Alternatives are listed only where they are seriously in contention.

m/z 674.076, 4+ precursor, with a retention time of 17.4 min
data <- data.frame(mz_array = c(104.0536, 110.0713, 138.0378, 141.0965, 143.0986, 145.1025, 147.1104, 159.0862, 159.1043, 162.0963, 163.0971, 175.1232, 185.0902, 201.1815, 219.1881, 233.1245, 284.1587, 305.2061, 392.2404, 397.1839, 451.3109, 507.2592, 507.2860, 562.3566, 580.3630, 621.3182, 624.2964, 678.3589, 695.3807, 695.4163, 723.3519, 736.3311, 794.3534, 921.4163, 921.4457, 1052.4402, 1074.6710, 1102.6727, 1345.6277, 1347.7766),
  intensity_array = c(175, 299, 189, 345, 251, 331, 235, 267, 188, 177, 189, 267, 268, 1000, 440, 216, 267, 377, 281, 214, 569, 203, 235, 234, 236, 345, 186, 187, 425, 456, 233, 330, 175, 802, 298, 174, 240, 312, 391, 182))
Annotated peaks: {"Imm-M": 104.05, "b1": 392.24, "y1": 451.31, "b2": 507.26, "y2-18": 562.36, "y2": 580.36, "b3": 621.32, "y3-17": 678.36, "y3": 695.38, "b4": 736.33, "b6": 921.42, "b7": 1052.44}
Peptide: (+304.21)-SDNDGQMTTVTTMQAIN(+0.98)EK(+304.21) - 0.90
PTMs: an iTRAQ 8-plex tag on the N-terminus, deamidation on N17 and an iTRAQ 8-plex tag on K19
Chemical formula: C96[13C]14H185N29[15N]2O42S2
Theoretical neutral mass: 2692.3145 Da
Backbone bonds with an ion: 9 of 18
Protein: Ras GTPase-activating protein-binding protein (Ahy_B01g056636, A0A445AZ83)
Protein's organism: Arachis hypogaea
Observed mass: 2692.275 Da
Order not shown by the fragments: G5-Q6, T8-I16

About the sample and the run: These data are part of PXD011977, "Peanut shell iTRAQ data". The sample material stems from Arachis hypogaea. Recorded for this sample: run type: fraction series; material: shell; extract: high-pH reversed-phase peptide fraction; itraq channels: mixed treatment conditions. The protease here was trypsin. Mass spectrometer used: TripleTOF 5600.